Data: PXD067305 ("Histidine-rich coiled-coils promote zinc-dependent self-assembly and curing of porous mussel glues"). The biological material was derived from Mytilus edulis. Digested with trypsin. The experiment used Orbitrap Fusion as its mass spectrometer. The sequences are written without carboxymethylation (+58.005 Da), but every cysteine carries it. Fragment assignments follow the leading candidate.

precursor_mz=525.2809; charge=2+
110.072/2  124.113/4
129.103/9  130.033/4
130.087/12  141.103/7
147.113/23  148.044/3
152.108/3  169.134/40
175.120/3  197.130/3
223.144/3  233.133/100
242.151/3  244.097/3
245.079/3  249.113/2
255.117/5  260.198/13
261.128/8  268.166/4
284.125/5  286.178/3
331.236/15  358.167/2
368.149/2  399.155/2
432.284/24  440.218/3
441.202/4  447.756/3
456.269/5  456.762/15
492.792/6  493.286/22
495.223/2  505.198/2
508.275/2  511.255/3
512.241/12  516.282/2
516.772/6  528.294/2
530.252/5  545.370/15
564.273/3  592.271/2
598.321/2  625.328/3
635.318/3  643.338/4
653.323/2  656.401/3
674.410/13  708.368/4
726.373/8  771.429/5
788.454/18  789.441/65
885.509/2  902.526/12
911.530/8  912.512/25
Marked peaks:
ion	m/z
y1 +K	147.113
y2 +L	260.198
y3 +A	331.236
y4 +T	432.284
y5 +L	545.370
y6 +E	674.410
y7 +N[+0.9840]	789.441
y8 +I	902.526
b2 +M[+15.9949]I	261.128
b4 +N[+0.9840]E	505.198
y1-H2O	129.103
y1-NH3	130.087
y6-H2O	656.401
y7-H2O	771.429
b2-CH4SO	197.130
b4-CH4SO	441.202
b7-CH4SO	726.373
a2	233.133
p-CH4SO^2	493.286
p-H2O^2	516.282
p-NH3^2	516.772
internal N[+0.9840]E	245.079
internal LTA-H2O	268.166
internal LTA	286.178
Candidate sequences:
1. M[+15.9949]IN[+0.9840]ELTALK, 0.99
Molecular formula: C45H80N10O16S | Calculated mass: 1048.5474 Da | Mass error: -0.2 ppm | Intensity explained: 62% | Protein: Paramyosin (MEDL_24660, A0A8S3RM96) | Residues: 448-456 | Precursor neutral mass: 1048.547 Da | Order not fixed by the main ion series: none